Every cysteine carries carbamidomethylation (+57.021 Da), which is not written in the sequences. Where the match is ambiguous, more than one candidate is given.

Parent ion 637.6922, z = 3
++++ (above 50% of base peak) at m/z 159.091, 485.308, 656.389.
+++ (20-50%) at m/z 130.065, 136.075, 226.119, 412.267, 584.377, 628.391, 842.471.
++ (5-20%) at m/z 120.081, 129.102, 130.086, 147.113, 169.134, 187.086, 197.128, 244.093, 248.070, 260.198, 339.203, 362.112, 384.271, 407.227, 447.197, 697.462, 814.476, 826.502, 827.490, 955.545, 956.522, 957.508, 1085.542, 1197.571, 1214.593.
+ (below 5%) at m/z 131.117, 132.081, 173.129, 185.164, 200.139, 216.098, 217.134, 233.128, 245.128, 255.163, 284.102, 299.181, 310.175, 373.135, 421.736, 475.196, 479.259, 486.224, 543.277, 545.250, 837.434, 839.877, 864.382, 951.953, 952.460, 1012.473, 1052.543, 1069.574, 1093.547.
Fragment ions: 147.113 (y1), 260.198 (y2), 485.308 (y4), 584.377 (y5), 697.462 (y6), 826.502 (y7), 955.545 (y8), 1069.574 (y9), 299.181 (b3), 412.267 (b4), 255.163 (b5^2+), 656.389 (b6), 842.471 (b7), 421.736 (b7^2+), 956.522 (b8), 1085.542 (b9), 543.277 (b9^2+), 1214.593 (b10), 129.102 (y1-H2O), 130.086 (y1-NH3), 1197.571 (b10-NH3), 384.271 (a4), 628.391 (a6), 814.476 (a7), 169.134 (internal VP-CO), 197.128 (internal VP), 216.098 (internal NE-CO), 217.134 (internal PF-CO), 226.119 (internal PQ), 244.093 (internal NE), 245.128 (internal PF), 339.203 (internal PQI), 373.135 (internal NEE), 545.250 (internal PFWN), 120.081 (F immonium), 159.091 (W immonium)
ID: ARALPFWNEEIVPQIK
Certainty: 90%
Competing matches: none
Modified residues: none
Elemental formula: C90H139N23O23
Error: +7.0 ppm
Explained intensity: 76%
Cleavages seen: 12 of 15
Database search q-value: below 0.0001
Cleavage: one end was not made by the enzyme

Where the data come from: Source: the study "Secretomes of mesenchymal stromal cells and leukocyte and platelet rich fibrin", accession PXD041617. The sample originates from Homo sapiens. The sample: material: L-PRF conditioned medium; extract: conditioned medium, 3 kDa ultrafiltration. Enzymatic digestion was performed using trypsin. MS2 spectra: HCD, acquired on LTQ Orbitrap Elite.